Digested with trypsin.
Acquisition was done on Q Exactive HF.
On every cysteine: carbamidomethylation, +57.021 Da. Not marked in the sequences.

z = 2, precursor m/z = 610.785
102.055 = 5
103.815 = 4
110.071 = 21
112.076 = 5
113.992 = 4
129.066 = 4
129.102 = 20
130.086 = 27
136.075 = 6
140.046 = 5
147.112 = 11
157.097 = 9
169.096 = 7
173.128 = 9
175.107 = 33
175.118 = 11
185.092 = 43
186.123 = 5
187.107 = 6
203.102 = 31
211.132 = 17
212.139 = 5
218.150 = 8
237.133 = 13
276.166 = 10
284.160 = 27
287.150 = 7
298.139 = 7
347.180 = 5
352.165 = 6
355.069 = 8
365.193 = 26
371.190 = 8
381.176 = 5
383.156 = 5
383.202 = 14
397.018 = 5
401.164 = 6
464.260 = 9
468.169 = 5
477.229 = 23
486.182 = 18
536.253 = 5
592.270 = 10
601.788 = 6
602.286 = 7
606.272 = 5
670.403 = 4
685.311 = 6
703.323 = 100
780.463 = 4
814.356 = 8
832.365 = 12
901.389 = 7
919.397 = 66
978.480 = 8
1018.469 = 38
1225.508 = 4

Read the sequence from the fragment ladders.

The neutral mass calculated from the precursor m/z 610.785 and charge 2+ is 1219.555 Da.

The y ladder begins at 19.018 (water plus a proton) and is read from the C-terminus:
y1 147.112: +128.094 = K
y2 218.150: +71.038 = A
y 477.229: +259.079 = an unassigned stretch
y 606.272: +129.043 = E
y 703.323: +97.051 = P
y 832.365: +129.042 = E
y 919.397: +87.032 = S
y 1018.469: +99.072 = V
Remainder from the last y ion to MH+: 202.09 = a gap, perhaps A + M, or T + T

Partial sequence: <202.09>VSEPE<259.079>AK.

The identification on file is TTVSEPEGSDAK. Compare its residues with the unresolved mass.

The gap of 202.09 is TT, calculated 202.095.
The gap of 259.079 is GSD, calculated 259.080.
The peptide's calculated mass is 1219.557 Da.

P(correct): 99%
Annotated peaks: 703.323 is y_7+, 919.397 is y_9+, 185.092 is b_2-H2O+, 1018.469 is y_10+, 175.107 is a_2+, 203.102 is b_2+, 130.086 is y_1-NH3+, 284.160 is b_3-H2O+, 477.229 is y_5+, 129.102 is y_1-H2O+, 486.182 is int. PEGSD, 832.365 is y_8+, 147.112 is y_1+, 218.150 is y_2+, 371.190 is b_4-H2O+, 814.356 is y_8-H2O+, 169.096 is int. VS-H2O, 901.389 is y_9-H2O+, 352.165 is y_7++, 685.311 is y_7-H2O+, 187.107 is int. VS, 606.272 is y_6+, 102.055 is Imm-E